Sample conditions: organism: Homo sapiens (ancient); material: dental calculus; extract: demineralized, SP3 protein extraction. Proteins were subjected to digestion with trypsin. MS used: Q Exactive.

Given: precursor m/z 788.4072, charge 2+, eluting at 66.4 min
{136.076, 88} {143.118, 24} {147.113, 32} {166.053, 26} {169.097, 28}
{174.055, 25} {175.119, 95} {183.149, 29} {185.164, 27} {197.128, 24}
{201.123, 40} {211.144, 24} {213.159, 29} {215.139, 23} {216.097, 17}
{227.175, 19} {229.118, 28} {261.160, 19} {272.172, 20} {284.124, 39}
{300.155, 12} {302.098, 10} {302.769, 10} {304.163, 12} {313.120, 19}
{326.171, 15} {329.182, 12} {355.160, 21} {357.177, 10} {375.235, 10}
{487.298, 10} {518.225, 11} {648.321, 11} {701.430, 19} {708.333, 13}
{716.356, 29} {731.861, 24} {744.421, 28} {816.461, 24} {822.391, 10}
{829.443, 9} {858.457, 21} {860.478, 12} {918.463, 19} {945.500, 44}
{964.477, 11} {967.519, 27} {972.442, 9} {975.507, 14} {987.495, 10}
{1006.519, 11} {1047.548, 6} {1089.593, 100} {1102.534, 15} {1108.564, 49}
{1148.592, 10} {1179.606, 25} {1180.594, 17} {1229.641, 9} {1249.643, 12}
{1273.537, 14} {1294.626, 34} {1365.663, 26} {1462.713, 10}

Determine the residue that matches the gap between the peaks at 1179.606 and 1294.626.
The difference is 115.020, which corresponds to aspartate (D), residue mass 115.027.

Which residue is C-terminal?
R (arginine).

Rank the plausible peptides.
IPADAYEDTLAQLR
Match confidence: confident

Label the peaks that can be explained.
y1 at 175.119, immonium Y at 136.076, y9 at 1108.564, y8 at 945.500, internal PAD at 284.124, y11 at 1294.626, a2 at 183.149, y12 at 1365.663, y10 at 1179.606, b2 at 211.144, y7 at 816.461, y13++ at 731.861, internal PADA at 355.160, y6 at 701.430, internal PADAY at 518.225, y4 at 487.298, y13 at 1462.713

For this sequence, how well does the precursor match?
+3.7 ppm, based on a calculated m/z of 788.4043.

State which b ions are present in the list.
b2.